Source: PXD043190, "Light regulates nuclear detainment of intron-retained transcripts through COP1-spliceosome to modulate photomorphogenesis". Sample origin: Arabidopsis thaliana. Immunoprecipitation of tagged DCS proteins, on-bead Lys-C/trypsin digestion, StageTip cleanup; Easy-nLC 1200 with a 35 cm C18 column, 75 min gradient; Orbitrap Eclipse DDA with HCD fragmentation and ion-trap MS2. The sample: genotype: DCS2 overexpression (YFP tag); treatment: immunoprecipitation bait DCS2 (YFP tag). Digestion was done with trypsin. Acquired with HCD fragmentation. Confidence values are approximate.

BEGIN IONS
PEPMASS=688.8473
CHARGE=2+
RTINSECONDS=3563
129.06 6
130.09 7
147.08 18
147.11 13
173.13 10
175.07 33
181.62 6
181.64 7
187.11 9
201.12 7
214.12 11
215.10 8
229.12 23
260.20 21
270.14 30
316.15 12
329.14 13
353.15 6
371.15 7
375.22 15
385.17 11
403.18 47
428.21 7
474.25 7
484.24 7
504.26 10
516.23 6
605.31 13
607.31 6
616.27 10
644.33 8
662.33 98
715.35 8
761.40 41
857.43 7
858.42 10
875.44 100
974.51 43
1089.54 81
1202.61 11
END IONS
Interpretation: SSIDVNVGTEDIK
Certainty: almost certain, 99%
Modifications: none | Chemical formula: C57H97N15O24 | Explained intensity: 91% | Measured neutral mass: 1375.680 Da
Fragment matches: 147.11 y_1, 260.20 y_2, 375.22 y_3, 504.26 y_4, 605.31 y_5, 662.33 y_6, 761.40 y_7, 875.44 y_8, 974.51 y_9, 1089.54 y_10, 1202.61 y_11, 175.07 b_2, 403.18 b_4, 130.09 y_1-NH3, 644.33 y_6-H2O, 857.43 y_8-H2O, 858.42 y_8-NH3, 270.14 b_3-H2O, 385.17 b_4-H2O, 484.24 b_5-H2O, 147.08 a_2, 173.13 internal SI-CO, 187.11 internal DV-CO, 201.12 internal SI, 214.12 internal VN, 215.10 internal DV, 229.12 internal ID, 316.15 internal SID, 329.14 internal DVN, 428.21 internal DVNV